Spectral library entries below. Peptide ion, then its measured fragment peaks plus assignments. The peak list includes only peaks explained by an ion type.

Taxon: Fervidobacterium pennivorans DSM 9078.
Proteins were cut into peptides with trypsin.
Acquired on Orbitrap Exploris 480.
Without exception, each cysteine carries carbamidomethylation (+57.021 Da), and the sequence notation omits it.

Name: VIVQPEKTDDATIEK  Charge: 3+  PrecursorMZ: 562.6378
129.10 Th, 55 "y1-H2O"
130.09 Th, 11 "y1-NH3"
147.11 Th, 18 "y1"
185.16 Th, 100 "a2"
199.11 Th, 6 "int. PE-CO"
200.14 Th, 7 "int. VQ-CO"
213.16 Th, 40 "b2"
227.10 Th, 10 "int. PE"
228.13 Th, 33 "int. VQ"
258.14 Th, 15 "y2-H2O"
276.16 Th, 11 "y2"
312.23 Th, 4 "b3"
355.20 Th, 5 "int. PEK"
510.76 Th, 8 "y9++"
575.29 Th, 4 "y10++"
614.80 Th, 3 "y11-H2O++"
623.81 Th, 57 "y11++"
676.36 Th, 5 "y6"
678.84 Th, 11 "y12-H2O++"
679.33 Th, 29 "y12-NH3++"
686.30 Th, 4 "int. PEKTDD"
737.38 Th, 9 "y13++"
791.38 Th, 7 "y7"
793.92 Th, 6 "y14++"
892.42 Th, 14 "y8"
1020.52 Th, 15 "y9"
1149.56 Th, 5 "y10"
1150.56 Th, 6 "y10 13C"
1228.61 Th, 4 "y11-H2O"
1246.62 Th, 41 "y11"
Reliability: near certain, 99%

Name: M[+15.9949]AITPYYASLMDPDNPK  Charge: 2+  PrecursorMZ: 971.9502
129.10 Th, 9 "y1-H2O"
136.08 Th, 8 "Y immonium"
155.08 Th, 7 "b2-CH4SO"
173.13 Th, 5 "int. SL-CO"
191.08 Th, 34 "a2"
201.12 Th, 5 "int. SL"
215.14 Th, 18 "int. IT"
219.08 Th, 75 "b2"
233.13 Th, 12 "int. PY-CO"
244.17 Th, 13 "y2"
261.12 Th, 12 "int. PY"
268.17 Th, 18 "b3-CH4SO"
286.18 Th, 6 "int. AIT"
304.17 Th, 15 "a3"
314.15 Th, 6 "b3-H2O"
327.13 Th, 10 "int. PDN"
332.16 Th, 68 "b3"
341.18 Th, 5 "y3-NH3"
358.21 Th, 14 "y3"
362.17 Th, 5 "int. TPY"
369.21 Th, 13 "b4-CH4SO"
415.20 Th, 16 "b4-H2O"
424.18 Th, 9 "int. PYY"
433.21 Th, 23 "b4"
495.22 Th, 8 "int. PYYA"
553.26 Th, 8 "y5-NH3"
570.29 Th, 100 "y5"
685.31 Th, 15 "y6"
695.33 Th, 5 "int. PYYASL"
816.35 Th, 17 "y7"
929.44 Th, 13 "y8"
1016.47 Th, 21 "y9"
1087.51 Th, 24 "y10"
1250.57 Th, 20 "y11"
1413.64 Th, 7 "y12"
1510.69 Th, 68 "y13"
1611.74 Th, 21 "y14"
Reliability: near certain, 99%

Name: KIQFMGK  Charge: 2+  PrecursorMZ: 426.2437
120.08 Th, 7 "F immonium"
129.10 Th, 100 "y1-H2O"
130.09 Th, 15 "y1-NH3"
147.11 Th, 17 "y1"
186.12 Th, 11 "y2-H2O"
187.11 Th, 3 "y2-NH3"
204.13 Th, 24 "y2"
214.19 Th, 3 "a2"
224.18 Th, 3 "b2-H2O"
225.16 Th, 4 "b2-NH3"
242.15 Th, 8 "int. IQ"
242.19 Th, 4 "b2"
248.14 Th, 2 "int. QF-CO"
276.13 Th, 7 "int. QF"
335.17 Th, 16 "y3"
352.23 Th, 2 "b3-H2O"
353.22 Th, 5 "b3-NH3"
370.24 Th, 3 "b3"
389.22 Th, 9 "int. IQF"
407.17 Th, 4 "int. QFM"
417.73 Th, 9 "parent-NH3++"
482.24 Th, 14 "y4"
489.32 Th, 2 "a4"
500.29 Th, 3 "b4-NH3"
517.31 Th, 4 "b4"
593.28 Th, 19 "y5-NH3"
610.30 Th, 17 "y5"
688.35 Th, 1 "b6-NH3"
705.38 Th, 2 "b6"
723.39 Th, 25 "y6"
Reliability: near certain, 99%